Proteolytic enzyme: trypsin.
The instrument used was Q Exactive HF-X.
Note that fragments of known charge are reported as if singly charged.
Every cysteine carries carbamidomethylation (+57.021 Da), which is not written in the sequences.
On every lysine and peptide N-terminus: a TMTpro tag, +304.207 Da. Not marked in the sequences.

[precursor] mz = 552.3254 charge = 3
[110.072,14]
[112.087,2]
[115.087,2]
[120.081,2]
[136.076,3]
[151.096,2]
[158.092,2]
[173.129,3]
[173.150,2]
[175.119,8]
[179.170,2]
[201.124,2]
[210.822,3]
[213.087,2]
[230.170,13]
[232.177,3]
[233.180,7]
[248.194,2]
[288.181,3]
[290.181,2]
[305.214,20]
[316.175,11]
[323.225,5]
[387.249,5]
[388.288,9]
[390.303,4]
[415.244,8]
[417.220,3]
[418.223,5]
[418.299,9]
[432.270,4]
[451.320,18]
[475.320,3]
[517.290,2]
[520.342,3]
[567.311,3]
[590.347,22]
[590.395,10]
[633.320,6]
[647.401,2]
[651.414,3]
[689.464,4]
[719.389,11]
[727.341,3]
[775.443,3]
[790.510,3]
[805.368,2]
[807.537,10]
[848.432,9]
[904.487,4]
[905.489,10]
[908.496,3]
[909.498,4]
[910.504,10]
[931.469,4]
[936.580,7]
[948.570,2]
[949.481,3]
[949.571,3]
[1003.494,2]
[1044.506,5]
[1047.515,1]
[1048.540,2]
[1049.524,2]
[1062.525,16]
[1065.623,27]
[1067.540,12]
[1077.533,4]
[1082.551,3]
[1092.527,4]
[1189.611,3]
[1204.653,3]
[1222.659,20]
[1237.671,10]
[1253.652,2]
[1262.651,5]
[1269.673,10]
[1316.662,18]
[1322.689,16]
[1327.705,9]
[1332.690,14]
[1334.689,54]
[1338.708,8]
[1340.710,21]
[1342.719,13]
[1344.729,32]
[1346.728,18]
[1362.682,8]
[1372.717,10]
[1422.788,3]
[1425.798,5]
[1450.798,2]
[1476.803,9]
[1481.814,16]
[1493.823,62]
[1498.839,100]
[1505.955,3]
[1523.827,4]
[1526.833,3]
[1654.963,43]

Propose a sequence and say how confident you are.
LGDEETVRK - almost certain

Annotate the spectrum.
| m/z | ion |
|---|---|
| 112.087 | imm R-NH3 |
| 305.214 | whole tag |
| 390.303 | a1 |
| 418.299 | b1 |
| 451.320 | y1 |
| 475.320 | b2 |
| 590.347 | b3 |
| 590.395 | y2-NH3 |
| 689.464 | y3-NH3 |
| 719.389 | b4 |
| 790.510 | y4-NH3 |
| 807.537 | y4 |
| 848.432 | b5 |
| 931.469 | b6-H2O |
| 936.580 | y5 |
| 949.481 | b6 |
| 1048.540 | b7 |
| 1065.623 | y6 |
| 1204.653 | b8 |
| 1237.671 | y8 |
| 1654.963 | p |

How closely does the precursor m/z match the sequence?
The error is -0.2 ppm relative to the theoretical m/z of 552.3255.

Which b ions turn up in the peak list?
b1, b2, b3, b4, b5, b6, b7 and b8.

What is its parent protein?
Phosphoglycerate mutase (PGAM1, A0A9F2N4V8), residues 234 to 242; it is shared, with other genes numbering 1.

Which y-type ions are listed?
y1, y4, y5, y6 and y8.